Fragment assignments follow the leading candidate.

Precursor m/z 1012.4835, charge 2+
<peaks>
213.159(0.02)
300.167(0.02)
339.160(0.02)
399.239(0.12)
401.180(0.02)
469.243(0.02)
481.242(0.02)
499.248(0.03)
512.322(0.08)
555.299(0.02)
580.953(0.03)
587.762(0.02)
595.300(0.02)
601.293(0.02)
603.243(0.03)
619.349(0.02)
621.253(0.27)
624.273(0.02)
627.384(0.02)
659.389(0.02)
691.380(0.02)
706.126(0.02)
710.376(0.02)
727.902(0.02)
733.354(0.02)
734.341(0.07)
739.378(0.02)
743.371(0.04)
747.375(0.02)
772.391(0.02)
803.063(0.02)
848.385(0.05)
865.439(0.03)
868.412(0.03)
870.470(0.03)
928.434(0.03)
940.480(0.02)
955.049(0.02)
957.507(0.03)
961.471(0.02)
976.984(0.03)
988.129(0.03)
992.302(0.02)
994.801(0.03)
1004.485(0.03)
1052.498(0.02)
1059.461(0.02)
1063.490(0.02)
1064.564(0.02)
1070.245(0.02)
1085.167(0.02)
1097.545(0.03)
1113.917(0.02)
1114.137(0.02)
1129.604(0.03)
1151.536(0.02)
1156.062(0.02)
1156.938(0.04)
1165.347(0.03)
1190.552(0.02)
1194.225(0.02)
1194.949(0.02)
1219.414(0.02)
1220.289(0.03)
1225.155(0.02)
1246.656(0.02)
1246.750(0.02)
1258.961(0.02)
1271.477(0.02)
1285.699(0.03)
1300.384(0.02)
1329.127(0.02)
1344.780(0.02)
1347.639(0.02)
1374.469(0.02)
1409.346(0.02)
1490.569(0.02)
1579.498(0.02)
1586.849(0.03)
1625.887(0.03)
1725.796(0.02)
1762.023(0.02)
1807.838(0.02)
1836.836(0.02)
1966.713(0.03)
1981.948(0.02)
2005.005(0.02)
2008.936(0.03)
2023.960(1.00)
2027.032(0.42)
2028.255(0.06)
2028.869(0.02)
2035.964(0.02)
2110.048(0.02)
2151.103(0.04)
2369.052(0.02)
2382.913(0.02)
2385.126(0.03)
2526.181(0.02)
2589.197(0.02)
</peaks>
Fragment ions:
* 300.167 = b2
* 399.239 = b3
* 481.242 = y8²⁺
* 512.322 = b4
* 603.243 = y5-H2O
* 621.253 = y5
* 659.389 = b5
* 734.341 = y6
* 848.385 = y7
* 961.471 = y8
* 1063.490 = b8
* 2023.960 = parent
Candidate peptides:
1. WLVLFC(cam)DEINLPDM(ox)DK (very high)
Formula: C91H138N20O28S2
Monoisotopic mass: 2022.9431 Da
Mass error: +4.6 ppm
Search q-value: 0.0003
Protein: Cytoplasmic dynein 1 heavy chain 1 (Dync1h1, Q9JHU4)
Residues: 2656-2671
Taxon: Mus musculus
Precursor neutral mass: 2022.952 Da

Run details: The origin of the sample is Mus musculus. Sample conditions: treatment: proximity-dependent biotinylation of Lima1 interactors; extract: anti-biotin antibody enrichment of biotinylated peptides. Enzyme: trypsin. What were the spectra measured on? timsTOF Pro. Fragment peaks have been charge-reduced to 1+ wherever their charge could be determined.